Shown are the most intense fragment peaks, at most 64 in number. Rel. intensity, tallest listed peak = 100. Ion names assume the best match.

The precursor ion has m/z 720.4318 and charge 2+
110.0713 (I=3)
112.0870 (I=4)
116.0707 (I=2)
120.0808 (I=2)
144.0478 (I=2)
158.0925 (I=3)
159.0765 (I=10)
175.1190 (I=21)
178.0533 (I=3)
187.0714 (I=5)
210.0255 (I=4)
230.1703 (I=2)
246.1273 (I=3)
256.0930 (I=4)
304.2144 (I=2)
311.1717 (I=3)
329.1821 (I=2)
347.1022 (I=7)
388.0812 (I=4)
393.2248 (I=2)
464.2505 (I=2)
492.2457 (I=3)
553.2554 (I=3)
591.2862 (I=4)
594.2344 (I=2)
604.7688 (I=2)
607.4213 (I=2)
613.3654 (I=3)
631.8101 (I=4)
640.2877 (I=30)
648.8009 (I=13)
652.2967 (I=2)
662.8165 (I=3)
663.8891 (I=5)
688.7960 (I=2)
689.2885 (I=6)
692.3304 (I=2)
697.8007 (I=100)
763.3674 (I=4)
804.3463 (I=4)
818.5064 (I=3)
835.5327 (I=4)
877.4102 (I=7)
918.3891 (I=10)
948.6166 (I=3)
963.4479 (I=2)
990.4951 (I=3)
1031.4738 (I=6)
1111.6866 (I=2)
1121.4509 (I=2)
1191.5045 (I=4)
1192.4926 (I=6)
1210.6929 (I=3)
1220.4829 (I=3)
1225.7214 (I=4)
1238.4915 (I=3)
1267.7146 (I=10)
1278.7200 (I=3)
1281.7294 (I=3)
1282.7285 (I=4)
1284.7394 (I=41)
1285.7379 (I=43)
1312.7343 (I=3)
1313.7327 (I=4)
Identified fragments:
* 175.12 = y1
* 607.42 = y2
* 835.53 = y4
* 948.62 = y5
* 1111.69 = y6
* 1225.72 = y7
* 613.37 = y7++
* 663.89 = y8++
* 329.18 = b3
* 492.25 = b4
* 158.09 = y1-NH3
* 818.51 = y4-NH3
* 311.17 = b3-H2O
* 464.25 = a4
* 112.09 = R-NH3 immonium
Possible peptides:
1. ITNYIVEK[TMTpro]R: 90%
Formula: C59[13C]7H111N15[15N]2O18 | Intensity explained: 14% | Bonds covered: 7 of 8 | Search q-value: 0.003 | Protein's organism: Mus musculus

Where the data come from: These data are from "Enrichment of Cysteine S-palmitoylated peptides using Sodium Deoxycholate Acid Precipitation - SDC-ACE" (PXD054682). The study's record names Acyrthosiphon pisum and Mus musculus. The study introduces SDC-ACE, an enrichment method for S-palmitoylated peptides based on their co-precipitation with sodium deoxycholate under acidic conditions. It is applied to mouse brain, to six mouse tissues compared by TMTpro labelling, and to brains of diabetic db/db mice versus wild type. Sample conditions: material: tissue membrane protein fraction (pooled TMT mix of six tissues); tmt channels: kidney, heart, brain, liver, brown adipose tissue, white adipose tissue (2 replicates each), tissue mixture; extract: SDC-ACE enriched de-palmitoylated peptides; method: TMTpro labelling, high pH RP fractionation, Orbitrap Exploris 480, HCD; fraction: high pH fraction 05. The digesting enzyme was trypsin. The experiment used HCD for fragmentation.